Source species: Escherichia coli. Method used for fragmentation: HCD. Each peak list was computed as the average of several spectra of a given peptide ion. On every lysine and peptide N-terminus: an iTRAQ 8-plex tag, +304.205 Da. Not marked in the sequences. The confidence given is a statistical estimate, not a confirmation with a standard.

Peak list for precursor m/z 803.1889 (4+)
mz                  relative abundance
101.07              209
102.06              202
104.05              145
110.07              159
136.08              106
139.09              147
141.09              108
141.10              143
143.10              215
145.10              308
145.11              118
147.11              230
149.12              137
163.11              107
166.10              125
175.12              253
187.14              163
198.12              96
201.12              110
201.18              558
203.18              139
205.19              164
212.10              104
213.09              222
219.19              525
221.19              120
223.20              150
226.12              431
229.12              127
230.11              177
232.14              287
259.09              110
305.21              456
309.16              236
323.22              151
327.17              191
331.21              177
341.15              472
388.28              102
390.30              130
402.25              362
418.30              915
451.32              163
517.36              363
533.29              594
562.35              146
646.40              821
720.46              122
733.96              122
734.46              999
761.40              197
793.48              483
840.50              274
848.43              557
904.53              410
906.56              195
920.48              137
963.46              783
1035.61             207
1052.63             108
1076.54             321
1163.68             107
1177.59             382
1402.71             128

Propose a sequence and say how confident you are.
- IVEFIEKPDQPQTLDSDIMAVGR (prob. 99%)

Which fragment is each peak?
{"imm(Q)": 101.07, "imm(E)": 102.06, "imm(M)": 104.05, "y1+": 175.12, "int QP-CO": 198.12, "int VE-CO": 201.12, "int QT-H2O": 212.10, "int PD": 213.09, "int QP": 226.12, "int VE": 229.12, "int QT": 230.11, "y2+": 232.14, "whole tag": 305.21, "int PQT-H2O": 309.16, "int PQT": 327.17, "y3+": 331.21, "int PDQ": 341.15, "a1+": 390.30, "y4+": 402.25, "b1+": 418.30, "b2+": 517.36, "y5+": 533.29, "int EK": 562.35, "b7++": 734.46, "y7+": 761.40, "b4+": 793.48, "b9++": 840.50, "y8+": 848.43, "b10++": 904.53, "b5+": 906.56, "y9+": 963.46, "b6+": 1035.61, "y10+": 1076.54, "y11+": 1177.59, "y13+": 1402.71}

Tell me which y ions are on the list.
y1, y2, y3, y4, y5, y7, y8, y9, y10, y11 and y13.